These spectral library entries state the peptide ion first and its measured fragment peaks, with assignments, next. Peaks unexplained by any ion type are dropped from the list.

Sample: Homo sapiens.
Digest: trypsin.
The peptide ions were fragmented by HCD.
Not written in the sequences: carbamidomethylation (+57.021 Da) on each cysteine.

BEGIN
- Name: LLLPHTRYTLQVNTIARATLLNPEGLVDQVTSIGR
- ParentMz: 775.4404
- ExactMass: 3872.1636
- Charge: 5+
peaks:
m/z 533.305 I 100.0 (y5), m/z 875.458 I 67.8 (y8)
m/z 284.124 I 63.8 (int(PEG)), m/z 1252.240 I 34.9 (b22^2+)
m/z 432.257 I 34.2 (y4), m/z 632.373 I 33.9 (y6)
m/z 1195.212 I 22.5 (b21^2+), m/z 232.141 I 22.1 (y2)
m/z 974.527 I 19.4 (y9), m/z 227.103 I 19.3 (int(PE))
m/z 760.433 I 17.9 (y7), m/z 1082.620 I 16.6 (b19^2+ isotope)
m/z 1138.667 I 15.4 (b20^2+), m/z 835.156 I 14.1 (b22^3+)
m/z 227.175 I 12.4 (b2), m/z 345.225 I 12.1 (y3)
m/z 244.093 I 9.9 (int(DQ)), m/z 1082.124 I 8.9 (b19^2+)
m/z 199.108 I 8.4 (int(PE-CO)), m/z 343.161 I 8.2 (int(VDQ))
m/z 398.167 I 8.1 (int(NPEG)), m/z 1144.635 I 8.0 (y11)
m/z 175.119 I 7.1 (y1), m/z 199.181 I 7.0 (a2)
m/z 797.142 I 6.9 (b21^3+), m/z 722.085 I 6.7 (b19^3+ isotope)
m/z 611.304 I 6.3 (int(PEGLVD)), m/z 668.892 I 6.1 (b11^2+)
m/z 718.427 I 6.0 (b12^2+), m/z 858.436 I 5.9 (y8-NH3)
m/z 743.407 I 5.9 (y7-NH3), m/z 397.209 I 5.5 (int(PEGL))
m/z 686.369 I 4.9 (y13^2+ isotope), m/z 212.103 I 4.7 (int(NP))
m/z 685.870 I 4.4 (y13^2+), m/z 721.752 I 4.3 (b19^3+)
m/z 826.475 I 4.0 (b14^2+ isotope), m/z 1031.606 I 3.9 (b18^2+)
m/z 1073.115 I 3.6 (b19-H2O^2+), m/z 857.446 I 3.6 (y8-H2O)
m/z 228.135 I 3.6 (int(QV)), m/z 341.219 I 3.5 (int(LQV))
m/z 929.529 I 3.5 (b25^3+), m/z 341.146 I 3.5 (int(NPE))
m/z 371.714 I 3.4 (y7-H2O^2+), m/z 215.103 I 3.3 (int(VD))
m/z 1393.794 I 3.3 (b25^2+), m/z 825.970 I 2.7 (b14^2+)
m/z 266.113 I 2.7 (int(PEG-H2O)), m/z 340.259 I 2.7 (b3)
m/z 143.118 I 2.5 (int(GL-CO)), m/z 496.281 I 2.4 (int(PEGLV))
m/z 158.093 I 2.3 (y1-NH3), m/z 487.768 I 2.2 (y9^2+)
m/z 201.124 I 2.2 (int(VT)), m/z 173.128 I 2.1 (int(VT-CO))
m/z 385.210 I 2.1 (int(GLVD)), m/z 171.113 I 2.1 (int(GL))
m/z 742.419 I 2.0 (y7-H2O), m/z 489.279 I 1.9 (b8-NH3^2+)
END
Match confidence: high

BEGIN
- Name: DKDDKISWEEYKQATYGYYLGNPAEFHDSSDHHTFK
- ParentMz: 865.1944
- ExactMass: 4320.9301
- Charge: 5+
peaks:
m/z 913.402 I 100.0 (y16^2+), m/z 136.076 I 92.8 (immonium Y)
m/z 827.868 I 66.4 (y14^2+), m/z 1111.012 I 60.2 (b18^2+)
m/z 969.943 I 47.6 (y17^2+), m/z 1029.481 I 34.9 (b17^2+)
m/z 1192.547 I 30.2 (b19^2+), m/z 1051.477 I 25.2 (y18^2+)
m/z 885.392 I 22.1 (y15^2+ isotope), m/z 609.265 I 22.0 (y16^3+)
m/z 904.894 I 20.2 (y16-NH3^2+), m/z 884.890 I 18.0 (y15^2+)
m/z 904.395 I 14.7 (y16-H2O^2+), m/z 741.347 I 14.7 (b18^3+ isotope)
m/z 961.433 I 14.2 (y17-NH3^2+), m/z 552.249 I 13.3 (y14^3+)
m/z 669.350 I 12.8 (y5), m/z 819.367 I 11.9 (y14-H2O^2+ isotope)
m/z 818.866 I 10.6 (y14-H2O^2+), m/z 1073.469 I 10.4 (y9)
m/z 1210.527 I 9.6 (y10), m/z 741.012 I 9.4 (b18^3+)
m/z 686.990 I 8.8 (b17^3+ isotope), m/z 147.113 I 8.6 (y1)
m/z 129.103 I 8.4 (y1-H2O), m/z 715.367 I 8.1 (b6)
m/z 1000.975 I 7.4 (b16^2+), m/z 1161.525 I 6.6 (y20^2+)
m/z 1102.012 I 6.5 (b18-H2O^2+), m/z 1277.590 I 6.5 (b21^2+)
m/z 876.385 I 6.5 (y15-NH3^2+), m/z 532.290 I 6.5 (y4)
m/z 1020.487 I 6.1 (b17-H2O^2+), m/z 1357.595 I 6.0 (y11)
m/z 395.232 I 5.8 (y3), m/z 474.186 I 5.6 (b4)
m/z 679.801 I 5.5 (y11^2+ isotope), m/z 679.304 I 5.4 (y11^2+)
m/z 1117.517 I 5.3 (b9), m/z 779.343 I 5.2 (y13^2+)
m/z 795.365 I 5.2 (b19^3+), m/z 744.325 I 5.2 (y12^2+ isotope)
m/z 1042.969 I 5.1 (y18-NH3^2+), m/z 602.280 I 5.1 (b5)
m/z 960.930 I 5.0 (y17-H2O^2+), m/z 686.659 I 4.9 (b17^3+)
m/z 868.914 I 4.8 (b14^2+), m/z 277.156 I 4.8 (y2-NH3)
m/z 384.156 I 4.6 (int(YGY)), m/z 833.398 I 4.5 (b13^2+)
m/z 1246.571 I 4.5 (b10), m/z 359.158 I 4.3 (b3)
m/z 743.829 I 4.2 (y12^2+), m/z 646.967 I 4.2 (y17^3+)
m/z 285.159 I 4.2 (int(LGN))
END
Match confidence: high

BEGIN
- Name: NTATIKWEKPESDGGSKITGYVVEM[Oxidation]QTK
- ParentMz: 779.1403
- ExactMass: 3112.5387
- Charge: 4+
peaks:
m/z 129.102 I 100.0 (y1-H2O), m/z 216.097 I 54.1 (b2)
m/z 751.363 I 53.4 (y6), m/z 652.295 I 35.5 (y5)
m/z 188.103 I 32.3 (a2), m/z 370.171 I 31.2 (b4-H2O)
m/z 1171.559 I 31.2 (y10), m/z 850.433 I 29.3 (y7)
m/z 1107.566 I 27.1 (y10-CH4SO), m/z 1070.515 I 24.6 (y9)
m/z 136.075 I 21.6 (immonium Y), m/z 786.438 I 20.3 (y7-CH4SO)
m/z 687.366 I 20.2 (y6-CH4SO), m/z 388.181 I 19.2 (b4)
m/z 1006.520 I 19.1 (y9-CH4SO), m/z 483.255 I 17.6 (b5-H2O)
m/z 523.252 I 17.4 (y4), m/z 1021.488 I 17.1 (y19^2+)
m/z 944.483 I 16.9 (b8), m/z 1284.656 I 16.9 (y11)
m/z 1013.492 I 15.3 (y8), m/z 147.113 I 14.4 (y1)
m/z 915.452 I 13.9 (b17^2+), m/z 989.490 I 12.8 (y19-CH4SO^2+)
m/z 227.102 I 12.8 (int(PE)), m/z 459.254 I 12.4 (y4-CH4SO)
m/z 269.123 I 12.1 (b3-H2O), m/z 908.440 I 12.0 (y17^2+)
m/z 322.139 I 11.9 (int(TGY)), m/z 572.318 I 11.8 (int(KWEK))
m/z 248.160 I 10.6 (y2), m/z 198.087 I 9.9 (b2-H2O)
m/z 444.225 I 9.7 (int(KWE)), m/z 173.092 I 9.6 (int(TA))
m/z 949.502 I 9.5 (y8-CH4SO), m/z 242.186 I 9.0 (int(IK))
m/z 871.774 I 8.5 (y23^3+), m/z 807.417 I 8.4 (y15^2+)
m/z 287.135 I 8.4 (b3), m/z 588.300 I 8.3 (y5-CH4SO)
m/z 909.456 I 8.2 (y24^3+), m/z 159.091 I 7.5 (immonium W)
m/z 359.192 I 7.0 (y3-NH3), m/z 842.405 I 6.9 (b16-H2O^2+)
m/z 798.418 I 6.8 (b7-NH3), m/z 130.086 I 6.7 (y1-NH3)
m/z 316.129 I 6.6 (int(WE)), m/z 1243.110 I 6.5 (y22^2+)
m/z 876.447 I 6.4 (y17-CH4SO^2+), m/z 815.444 I 6.4 (b7)
m/z 1132.576 I 6.3 (b21^2+), m/z 501.268 I 6.2 (b5)
m/z 199.108 I 6.2 (int(PE-CO)), m/z 371.157 I 6.1 (b4-NH3)
m/z 216.134 I 6.0 (int(SK))
END
Match confidence: high

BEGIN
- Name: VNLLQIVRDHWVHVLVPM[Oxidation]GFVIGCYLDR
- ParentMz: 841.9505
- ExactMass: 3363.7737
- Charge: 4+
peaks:
m/z 783.341 I 100.0 (y6), m/z 896.424 I 68.5 (y7)
m/z 961.554 I 60.6 (b16^2+), m/z 912.020 I 47.9 (b15^2+)
m/z 805.944 I 46.7 (b13^2+), m/z 855.479 I 36.1 (b14^2+)
m/z 995.492 I 33.3 (y8), m/z 302.115 I 30.3 (int(PM[Oxidation]G))
m/z 175.118 I 25.3 (y1), m/z 120.080 I 24.7 (immonium F)
m/z 245.094 I 23.8 (int(PM[Oxidation])), m/z 1473.822 I 17.8 (b12)
m/z 1112.610 I 15.8 (b19^2+ isotope), m/z 737.415 I 14.9 (b12^2+)
m/z 1199.580 I 13.4 (y10), m/z 726.318 I 12.8 (y5)
m/z 214.117 I 12.6 (b2), m/z 449.182 I 11.1 (int(PM[Oxidation]GF))
m/z 566.291 I 9.2 (y4), m/z 327.201 I 8.6 (b3)
m/z 687.881 I 8.3 (b11^2+), m/z 1051.617 I 8.2 (b9)
m/z 1112.108 I 8.0 (b19^2+), m/z 237.133 I 7.7 (int(VH))
m/z 403.227 I 7.6 (y3), m/z 1379.669 I 7.6 (y12-CH4SO)
m/z 1374.759 I 6.9 (b11), m/z 797.431 I 6.6 (b13-NH3^2+)
m/z 722.335 I 6.4 (y12^2+), m/z 570.653 I 6.2 (b14^3+)
m/z 1923.108 I 6.1 (b16 isotope), m/z 903.514 I 6.0 (b15-NH3^2+)
m/z 177.101 I 5.9 (int(GF-CO)), m/z 548.250 I 5.8 (int(PM[Oxidation]GFV))
m/z 641.372 I 5.5 (b16^3+), m/z 1188.678 I 5.5 (b10)
m/z 136.075 I 5.4 (immonium Y), m/z 449.285 I 5.3 (int(VHVL))
m/z 290.145 I 5.1 (y2), m/z 537.967 I 5.1 (b13^3+ isotope)
m/z 1185.645 I 4.7 (b20^2+), m/z 350.216 I 4.4 (int(HVL))
m/z 608.348 I 4.3 (b15^3+), m/z 846.970 I 4.3 (b14-NH3^2+)
m/z 953.039 I 4.3 (b16-NH3^2+), m/z 218.058 I 4.3 (int(GC))
m/z 766.314 I 4.2 (y6-NH3), m/z 1445.834 I 4.0 (a12)
m/z 209.138 I 3.9 (int(VH-CO)), m/z 1171.642 I 3.8 (b10-NH3)
m/z 381.120 I 3.8 (int(GCY)), m/z 197.091 I 3.4 (b2-NH3)
m/z 331.141 I 3.3 (int(IGC)), m/z 1143.565 I 3.3 (y9 isotope)
m/z 186.123 I 3.3 (a2), m/z 690.339 I 3.2 (y12-CH4SO^2+)
m/z 205.096 I 3.1 (int(GF)), m/z 537.629 I 3.1 (b13^3+)
m/z 159.091 I 3.1 (immonium W), m/z 903.014 I 3.0 (b15-H2O^2+)
m/z 1922.111 I 2.9 (b16), m/z 1142.559 I 2.8 (y9)
m/z 363.663 I 2.8 (y5^2+), m/z 846.467 I 2.8 (b14-H2O^2+)
m/z 1346.765 I 2.7 (a11)
END
Match confidence: high